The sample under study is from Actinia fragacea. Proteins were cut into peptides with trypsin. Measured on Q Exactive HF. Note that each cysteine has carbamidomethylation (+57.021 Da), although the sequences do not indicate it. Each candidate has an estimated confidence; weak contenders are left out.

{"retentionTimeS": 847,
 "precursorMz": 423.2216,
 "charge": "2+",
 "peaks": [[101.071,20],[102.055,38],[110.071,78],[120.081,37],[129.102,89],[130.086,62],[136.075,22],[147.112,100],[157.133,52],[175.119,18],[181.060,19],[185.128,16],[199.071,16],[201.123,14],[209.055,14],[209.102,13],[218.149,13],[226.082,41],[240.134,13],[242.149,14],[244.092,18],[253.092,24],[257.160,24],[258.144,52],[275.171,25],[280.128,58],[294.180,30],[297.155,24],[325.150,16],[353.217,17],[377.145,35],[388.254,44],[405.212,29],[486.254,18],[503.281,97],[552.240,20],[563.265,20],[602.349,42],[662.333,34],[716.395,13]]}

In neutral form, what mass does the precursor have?
844.429 Da, i.e. (m/z − 1.00728) × 2.

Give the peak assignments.
147.112 is y1 +K, 275.171 is y2 +Q, 388.254 is y3 +L, 503.281 is y4 +D, 602.349 is y5 +V, 716.395 is y6 +N, 244.092 is b2 +EN, 129.102 is y1-H2O, 130.086 is y1-NH3, 257.160 is y2-H2O, 258.144 is y2-NH3, 486.254 is y4-NH3, 226.082 is b2-H2O, 325.150 is b3-H2O, 102.055 is a1, 242.149 is int LQ, 101.071 is imm Q

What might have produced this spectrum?
ENVDLQK, probability 99%

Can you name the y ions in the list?
y1, y2, y3, y4, y5 and y6.

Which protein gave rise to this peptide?
GRIP and coiled-coil domain-containing protein 2-like (LOC116301995, A0A6P8IJG5, Actinia tenebrosa), residues 2397 to 2403.

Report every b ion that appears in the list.
b2.

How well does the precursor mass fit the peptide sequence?
From the calculated m/z, 423.2218, an error of -0.5 ppm follows.